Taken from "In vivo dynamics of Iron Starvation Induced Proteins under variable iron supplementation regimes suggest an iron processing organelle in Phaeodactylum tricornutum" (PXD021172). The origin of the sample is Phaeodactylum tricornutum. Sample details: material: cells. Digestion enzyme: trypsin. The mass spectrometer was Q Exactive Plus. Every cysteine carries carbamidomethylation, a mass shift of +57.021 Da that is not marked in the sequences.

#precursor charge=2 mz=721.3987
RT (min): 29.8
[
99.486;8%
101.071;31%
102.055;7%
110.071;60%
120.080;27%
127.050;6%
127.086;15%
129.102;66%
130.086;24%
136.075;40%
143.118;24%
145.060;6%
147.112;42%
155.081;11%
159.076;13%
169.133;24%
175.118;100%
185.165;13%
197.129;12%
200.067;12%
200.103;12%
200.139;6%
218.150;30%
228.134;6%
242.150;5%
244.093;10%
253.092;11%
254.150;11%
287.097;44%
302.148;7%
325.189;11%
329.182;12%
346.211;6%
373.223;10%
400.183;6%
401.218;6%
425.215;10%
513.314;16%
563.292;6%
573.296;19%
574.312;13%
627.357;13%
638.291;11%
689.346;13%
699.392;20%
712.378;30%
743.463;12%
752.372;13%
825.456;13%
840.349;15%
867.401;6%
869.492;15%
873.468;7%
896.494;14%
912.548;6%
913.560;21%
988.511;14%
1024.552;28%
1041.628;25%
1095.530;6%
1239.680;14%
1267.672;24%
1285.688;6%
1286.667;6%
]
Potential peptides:
#1 FGPVQAIRPATER 90%
Elemental formula: C64H104N20O18
Calculated mass: 1440.7837 Da
Precursor mass error: -0.6 ppm
Intensity explained: 31%
From protein: Uncharacterized protein (PHATRDRAFT_38124, B7G505)
Observed mass: 1440.783 Da
Fragment assignments:
[
99.486;8% unknown
101.071;31% imm(Q)
102.055;7% imm(E)
110.071;60% unknown
120.080;27% imm(F)
127.050;6% unknown
127.086;15% unknown
129.102;66% unknown
130.086;24% unknown
136.075;40% unknown
143.118;24% unknown
145.060;6% unknown
147.112;42% unknown
155.081;11% unknown
159.076;13% unknown
169.133;24% unknown
175.118;100% y1
185.165;13% unknown
197.129;12% unknown
200.067;12% unknown
200.103;12% unknown
200.139;6% unknown
218.150;30% unknown
228.134;6% unknown
242.150;5% unknown
244.093;10% unknown
253.092;11% unknown
254.150;11% internal-GPV
287.097;44% unknown
302.148;7% b3
325.189;11% unknown
329.182;12% unknown
346.211;6% unknown
373.223;10% a4
400.183;6% unknown
401.218;6% b4
425.215;10% unknown
513.314;16% unknown
563.292;6% unknown
573.296;19% y5
574.312;13% unknown
627.357;13% unknown
638.291;11% unknown
689.346;13% unknown
699.392;20% unknown
712.378;30% y6-NH3
743.463;12% unknown
752.372;13% unknown
825.456;13% y7-NH3
840.349;15% unknown
867.401;6% unknown
869.492;15% b8
873.468;7% unknown
896.494;14% y8-NH3
912.548;6% unknown
913.560;21% unknown
988.511;14% unknown
1024.552;28% y9-NH3
1041.628;25% unknown
1095.530;6% unknown
1239.680;14% a12
1267.672;24% b12
1285.688;6% unknown
1286.667;6% unknown
]